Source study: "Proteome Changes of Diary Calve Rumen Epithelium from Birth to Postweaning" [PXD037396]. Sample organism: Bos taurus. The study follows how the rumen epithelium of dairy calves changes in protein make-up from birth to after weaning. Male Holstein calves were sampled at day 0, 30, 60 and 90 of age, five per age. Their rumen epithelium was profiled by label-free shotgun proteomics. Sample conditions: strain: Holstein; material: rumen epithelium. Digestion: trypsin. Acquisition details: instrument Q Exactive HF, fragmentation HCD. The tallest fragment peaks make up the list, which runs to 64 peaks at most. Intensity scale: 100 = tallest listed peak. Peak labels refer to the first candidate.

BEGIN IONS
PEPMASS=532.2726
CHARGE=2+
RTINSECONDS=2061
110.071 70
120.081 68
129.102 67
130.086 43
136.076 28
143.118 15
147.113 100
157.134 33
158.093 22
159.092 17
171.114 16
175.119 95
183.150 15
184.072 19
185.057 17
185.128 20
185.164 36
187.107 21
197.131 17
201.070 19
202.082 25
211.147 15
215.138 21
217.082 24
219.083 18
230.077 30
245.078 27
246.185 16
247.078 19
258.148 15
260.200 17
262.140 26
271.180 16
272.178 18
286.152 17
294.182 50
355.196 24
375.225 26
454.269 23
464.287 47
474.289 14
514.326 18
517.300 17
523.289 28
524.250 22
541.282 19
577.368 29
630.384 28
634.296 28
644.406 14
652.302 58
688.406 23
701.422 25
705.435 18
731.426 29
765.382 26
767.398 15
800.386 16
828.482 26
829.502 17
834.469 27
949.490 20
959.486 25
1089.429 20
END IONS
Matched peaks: 147.113 -> y1, 294.182 -> y2, 464.287 -> y4, 577.368 -> y5, 705.435 -> y6, 834.469 -> y7, 949.490 -> y8, 230.077 -> b2, 129.102 -> y1-H2O, 130.086 -> y1-NH3, 688.406 -> y6-NH3, 202.082 -> a2, 120.081 -> F immonium
Putative peptide: NDEQLGLFK - almost certain
Precursor error: -3.7 ppm | Explained intensity: 31% | Taxon: Bos taurus | Order not fixed by the main ion series: G6-L7
Probable second peptide in the scan: ALDHSQLPSGLVIDK [z=3] - 185.128 -> b2, 262.140 -> y2, 375.225 -> y3, 474.289 -> y4, 524.250 -> b5, 652.302 -> b6, 731.426 -> y7, 828.482 -> y8